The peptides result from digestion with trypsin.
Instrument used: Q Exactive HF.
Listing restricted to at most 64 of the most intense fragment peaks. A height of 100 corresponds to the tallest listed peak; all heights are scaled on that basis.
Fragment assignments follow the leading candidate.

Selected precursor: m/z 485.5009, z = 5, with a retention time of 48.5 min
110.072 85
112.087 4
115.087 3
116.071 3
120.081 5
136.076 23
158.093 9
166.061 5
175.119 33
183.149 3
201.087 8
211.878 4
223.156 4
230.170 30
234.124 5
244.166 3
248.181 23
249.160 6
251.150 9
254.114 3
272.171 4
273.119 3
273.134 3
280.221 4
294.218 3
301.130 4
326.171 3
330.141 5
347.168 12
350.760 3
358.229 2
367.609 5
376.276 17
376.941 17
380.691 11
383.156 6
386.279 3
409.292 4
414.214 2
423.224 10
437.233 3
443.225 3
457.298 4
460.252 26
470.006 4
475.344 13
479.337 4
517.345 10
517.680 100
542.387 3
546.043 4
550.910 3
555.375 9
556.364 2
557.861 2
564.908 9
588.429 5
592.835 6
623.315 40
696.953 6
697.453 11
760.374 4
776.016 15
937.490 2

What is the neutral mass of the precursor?
2422.468 Da. Working: subtract the proton mass 1.00728 from the m/z, then multiply by 5.

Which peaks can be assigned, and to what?
175.119 y_1, 347.168 y_3, 460.252 y_4, 623.315 y_5, 760.374 y_6, 380.691 y_6^2, 437.233 y_7^2, 294.218 b_1^2, 350.760 b_2^2, 386.279 b_3^2, 564.908 b_4^2, 376.941 b_4^3, 409.292 b_5^3, 479.337 b_7^3, 776.016 b_8^2, 517.680 b_8^3, 555.375 b_9^3, 158.093 y_1-NH3, 273.119 y_2-NH3, 330.141 y_3-NH3, 443.225 y_4-NH3, 223.156 internal-LH-CO, 251.150 internal-LH, 273.134 internal-HY-CO, 301.130 internal-HY, 326.171 internal-PLD, 414.214 internal-LHY, 423.224 internal-PPLD, 542.387 internal-LAK[TMT6plex], 110.072 imm(H), 112.087 imm(R-NH3), 136.076 imm(Y), 230.170 cleaved tag

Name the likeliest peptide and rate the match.
[TMT6plex]-K[TMT6plex]LAK[TMT6plex]PPLDLHYLGDR
Certainty: near certain

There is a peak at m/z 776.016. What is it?
m/z 776.016 represents b_8^2, namely the first 8 residues (KLAKPPLD), charge 2+.